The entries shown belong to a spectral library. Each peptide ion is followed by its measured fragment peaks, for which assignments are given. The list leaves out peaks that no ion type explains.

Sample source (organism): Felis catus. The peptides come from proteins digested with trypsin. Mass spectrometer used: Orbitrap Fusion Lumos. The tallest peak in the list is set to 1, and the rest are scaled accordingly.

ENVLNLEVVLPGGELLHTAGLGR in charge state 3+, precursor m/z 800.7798
110.071,0.12 = imm(H)|175.118,0.08 = y1|226.082,0.15 = b2-H2O|228.133,0.20 = internal GLG|244.092,0.39 = b2|325.150,0.11 = b3-H2O|328.185,0.09 = internal EVV|341.144,0.10 = internal PGGE|
343.160,0.17 = b3|357.178,0.09 = internal NLE|454.228,0.09 = internal PGGEL|456.246,0.11 = b4|567.312,0.10 = internal PGGELL|570.290,0.07 = b5|574.328,0.13 = y6|630.345,0.13 = y13-H2O²⁺|
639.350,0.53 = y13²⁺|711.388,0.31 = y7|824.469,0.14 = y8|937.548,0.08 = y9|1180.640,0.17 = y12|1259.688,0.07 = b12-H2O|1260.668,0.07 = b12-NH3|1277.691,1.00 = b12|
1390.771,0.12 = y14
Certainty: 0.99

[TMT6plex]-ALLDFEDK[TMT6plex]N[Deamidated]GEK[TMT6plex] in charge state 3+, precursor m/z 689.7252
120.080,0.06 = imm(F)|230.169,0.76 = tag ion|273.212,0.10 = a1|301.206,0.26 = b1|376.274,0.25 = y1|414.290,0.19 = b2|473.289,0.05 = internal DK[TMT6plex]|517.814,0.62 = y5²⁺|
527.375,0.14 = b3|562.338,1.00 = y3|642.400,0.48 = b4|677.366,0.15 = y4|683.718,0.08 = precursor-H2O³⁺|695.900,0.05 = b8²⁺|713.382,0.36 = y8²⁺|753.413,0.95 = b9²⁺|
827.436,0.12 = y10²⁺|883.978,0.14 = y11²⁺|1033.536,0.30 = b7
Certainty: 0.99